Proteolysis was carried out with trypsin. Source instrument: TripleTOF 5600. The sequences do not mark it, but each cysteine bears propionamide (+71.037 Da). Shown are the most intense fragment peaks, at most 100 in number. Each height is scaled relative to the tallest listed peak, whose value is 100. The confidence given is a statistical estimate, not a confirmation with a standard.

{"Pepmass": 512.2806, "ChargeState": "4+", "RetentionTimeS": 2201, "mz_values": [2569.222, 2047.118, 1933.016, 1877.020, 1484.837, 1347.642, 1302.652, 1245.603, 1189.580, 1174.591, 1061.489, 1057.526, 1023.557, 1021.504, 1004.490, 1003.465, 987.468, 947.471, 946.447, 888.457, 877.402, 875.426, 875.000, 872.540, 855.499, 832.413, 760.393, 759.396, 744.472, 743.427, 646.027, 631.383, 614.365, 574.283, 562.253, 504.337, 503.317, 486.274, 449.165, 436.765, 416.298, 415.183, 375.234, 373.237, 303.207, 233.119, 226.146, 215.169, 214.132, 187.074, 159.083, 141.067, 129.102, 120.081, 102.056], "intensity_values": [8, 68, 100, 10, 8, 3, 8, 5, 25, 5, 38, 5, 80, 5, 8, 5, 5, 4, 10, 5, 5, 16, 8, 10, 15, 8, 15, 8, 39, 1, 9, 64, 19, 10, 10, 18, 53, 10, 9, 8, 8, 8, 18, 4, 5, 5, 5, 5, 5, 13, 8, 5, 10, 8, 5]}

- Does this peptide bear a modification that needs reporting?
  No, none.

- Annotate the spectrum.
  immonium E (102.056), immonium F (120.081), y1-H2O (129.102), b4 (415.183), y3 (416.298), y7 2+ (436.765), int GEDF (449.165), b5 (562.253), y5-NH3 (614.365), y5 (631.383), y6 (744.472), y7-NH3 (855.499), y7 (872.540), b8 (946.447), prec 2+ (1023.557), b10 (1174.591), b11 (1302.652), y12 (1484.837), y16 (1933.016)

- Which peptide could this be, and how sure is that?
  IGEDFIRDLDQLQSLRK
Reliability: 0.98

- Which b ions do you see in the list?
  b4, b5, b8, b10 and b11.

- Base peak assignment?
  The ion y16 accounts for m/z 1933.016: the last 16 residues (GEDFIRDLDQLQSLRK), charge 1+.

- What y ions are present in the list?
  y3, y5, y6, y7, y12 and y16.

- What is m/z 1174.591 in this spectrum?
  The peak at m/z 1174.591 belongs to b10, i.e. the first 10 residues (IGEDFIRDLD), charge 1+.